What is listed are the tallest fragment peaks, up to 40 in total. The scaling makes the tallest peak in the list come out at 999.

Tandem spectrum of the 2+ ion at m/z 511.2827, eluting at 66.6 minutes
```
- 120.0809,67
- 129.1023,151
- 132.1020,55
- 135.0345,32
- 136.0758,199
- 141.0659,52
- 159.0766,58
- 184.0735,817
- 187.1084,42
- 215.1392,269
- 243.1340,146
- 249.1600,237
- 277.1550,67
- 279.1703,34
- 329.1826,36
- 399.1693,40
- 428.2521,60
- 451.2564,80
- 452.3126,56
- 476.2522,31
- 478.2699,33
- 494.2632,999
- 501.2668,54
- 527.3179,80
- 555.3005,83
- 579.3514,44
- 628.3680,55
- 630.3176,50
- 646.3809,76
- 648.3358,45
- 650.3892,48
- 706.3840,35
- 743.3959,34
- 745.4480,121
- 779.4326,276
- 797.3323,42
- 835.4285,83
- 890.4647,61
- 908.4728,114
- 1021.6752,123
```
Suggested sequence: IEEAKTAFL
P(correct): 99%
Competing matches: none found
Modifications: none
Molecular formula: C47H76N10O15
Theoretical neutral mass: 1020.5492 Da
Error: +1.6 ppm
Bonds covered: 7 of 8
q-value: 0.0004
Protein match: Heme oxygenase 1 (HMOX1, P09601)
Location: 200-208
Precursor neutral mass: 1020.551 Da
Ion assignments: 132.1020 y1; 279.1703 y2; 451.2564 y4; 579.3514 y5; 650.3892 y6; 779.4326 y7; 908.4728 y8; 243.1340 b2; 743.3959 b7; 890.4647 b8; 277.1550 b5-H2O(2+); 215.1392 a2; 329.1826 internal-EAK; 120.0809 Imm-F

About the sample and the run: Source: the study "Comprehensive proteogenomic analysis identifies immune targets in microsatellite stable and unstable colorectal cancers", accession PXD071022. Sample organism: Homo sapiens. Experimental condition: material: primary tumor tissue (colon); clinical group: colorectal adenocarcinoma; extract: HLA class I peptides (W6/32 immunoprecipitation). Was there a digestion step? No, the peptides were measured without protease treatment. Spectra were acquired on Orbitrap Ascend.